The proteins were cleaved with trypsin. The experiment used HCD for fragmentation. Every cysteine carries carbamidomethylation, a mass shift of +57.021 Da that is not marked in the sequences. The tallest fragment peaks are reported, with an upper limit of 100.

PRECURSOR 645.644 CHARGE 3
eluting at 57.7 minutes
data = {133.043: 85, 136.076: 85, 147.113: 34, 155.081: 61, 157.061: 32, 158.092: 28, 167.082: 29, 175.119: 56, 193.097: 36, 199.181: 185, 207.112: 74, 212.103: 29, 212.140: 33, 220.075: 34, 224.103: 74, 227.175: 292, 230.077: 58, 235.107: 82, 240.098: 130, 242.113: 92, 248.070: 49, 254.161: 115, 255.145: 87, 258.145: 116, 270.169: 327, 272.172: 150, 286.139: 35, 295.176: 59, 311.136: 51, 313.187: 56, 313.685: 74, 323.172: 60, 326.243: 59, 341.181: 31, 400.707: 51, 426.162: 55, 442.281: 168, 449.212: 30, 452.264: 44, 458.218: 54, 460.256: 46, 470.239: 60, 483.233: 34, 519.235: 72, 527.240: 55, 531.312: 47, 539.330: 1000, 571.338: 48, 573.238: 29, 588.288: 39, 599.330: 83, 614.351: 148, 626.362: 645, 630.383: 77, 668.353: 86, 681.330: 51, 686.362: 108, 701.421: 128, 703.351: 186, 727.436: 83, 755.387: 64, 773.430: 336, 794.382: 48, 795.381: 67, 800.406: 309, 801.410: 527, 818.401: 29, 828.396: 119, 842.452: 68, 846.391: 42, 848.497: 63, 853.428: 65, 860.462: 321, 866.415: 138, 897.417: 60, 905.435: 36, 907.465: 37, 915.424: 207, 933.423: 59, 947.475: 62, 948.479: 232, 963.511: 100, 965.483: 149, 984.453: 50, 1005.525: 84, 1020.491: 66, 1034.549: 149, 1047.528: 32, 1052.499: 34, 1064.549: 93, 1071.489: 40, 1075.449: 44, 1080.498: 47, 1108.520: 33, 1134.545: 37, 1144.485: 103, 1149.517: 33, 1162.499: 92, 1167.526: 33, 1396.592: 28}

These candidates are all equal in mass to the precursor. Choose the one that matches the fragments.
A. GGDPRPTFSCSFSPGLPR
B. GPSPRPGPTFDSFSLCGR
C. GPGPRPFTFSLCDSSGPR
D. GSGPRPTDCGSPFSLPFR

Answer: A (GGDPRPTFSCSFSPGLPR).

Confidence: 0.99
Interpreted peaks: 133.043 [immonium C(cam)], 155.081 [internal PG], 158.092 [y1-NH3], 175.119 [y1], 207.112 [internal FS-CO], 220.075 [internal SC-CO], 224.103 [internal SPG-H2O], 230.077 [b3], 235.107 [internal FS], 242.113 [internal SPG], 248.070 [internal SC], 254.161 [y2-H2O], 255.145 [y2-NH3], 270.169 [y5++], 272.172 [y2], 313.685 [y6++], 442.281 [y4], 449.212 [b9-H2O++], 452.264 [internal PRPT], 458.218 [b9++], 483.233 [b5], 539.330 [y5], 573.238 [b11-NH3++], 599.330 [internal PRPTF], 626.362 [y6], 681.330 [b7], 686.362 [internal PRPTFS], 773.430 [y7], 800.406 [a8], 828.396 [b8], 842.452 [y8-H2O], 853.428 [y15++], 860.462 [y8], 897.417 [b9-H2O], 915.424 [b9], 1020.491 [y9], 1144.485 [b11-H2O], 1162.499 [b11], 1396.592 [b13]